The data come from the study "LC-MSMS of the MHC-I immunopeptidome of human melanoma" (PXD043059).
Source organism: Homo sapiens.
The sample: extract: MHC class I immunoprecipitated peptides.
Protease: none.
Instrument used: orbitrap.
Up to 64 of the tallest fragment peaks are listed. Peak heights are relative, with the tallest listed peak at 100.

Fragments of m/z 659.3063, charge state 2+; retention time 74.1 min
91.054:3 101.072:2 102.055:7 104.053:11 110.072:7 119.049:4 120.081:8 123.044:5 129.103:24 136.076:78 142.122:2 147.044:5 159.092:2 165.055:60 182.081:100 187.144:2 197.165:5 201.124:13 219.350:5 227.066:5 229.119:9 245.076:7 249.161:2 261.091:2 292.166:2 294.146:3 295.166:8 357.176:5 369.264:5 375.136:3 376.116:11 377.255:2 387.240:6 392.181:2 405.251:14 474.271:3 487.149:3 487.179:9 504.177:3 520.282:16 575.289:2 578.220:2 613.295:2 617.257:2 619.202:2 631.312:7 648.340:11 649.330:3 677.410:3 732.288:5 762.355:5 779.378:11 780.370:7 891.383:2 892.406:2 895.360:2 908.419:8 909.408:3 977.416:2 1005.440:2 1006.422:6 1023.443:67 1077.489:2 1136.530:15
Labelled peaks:
  182.081 y1
  295.166 y2
  292.166 b2
  405.251 b3
  520.282 b4
  648.340 b5
  779.378 b6
  908.419 b7
  1023.443 b8
  1136.530 b9
  392.181 y3-18
  895.360 y7-18
  387.240 b3-18
  631.312 b5-17
  762.355 b6-17
  1005.440 b8-18
  1006.422 b8-17
  377.255 a3
  201.124 internal LD-28
  227.066 internal ED-18
  229.119 internal LD
  245.076 internal ED
  261.091 internal ME
  357.176 internal LDQ
  375.136 internal DQM
  376.116 internal MED
  504.177 internal DQME
  101.072 immonium Q
  102.055 immonium E
  104.053 immonium M
  136.076 immonium Y
Leading candidate: KYLDQMEDLY, 99%
Theoretical neutral mass: 1316.5959 Da; Matched intensity: 69%; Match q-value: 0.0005; Species: Homo sapiens; Precursor neutral mass: 1316.598 Da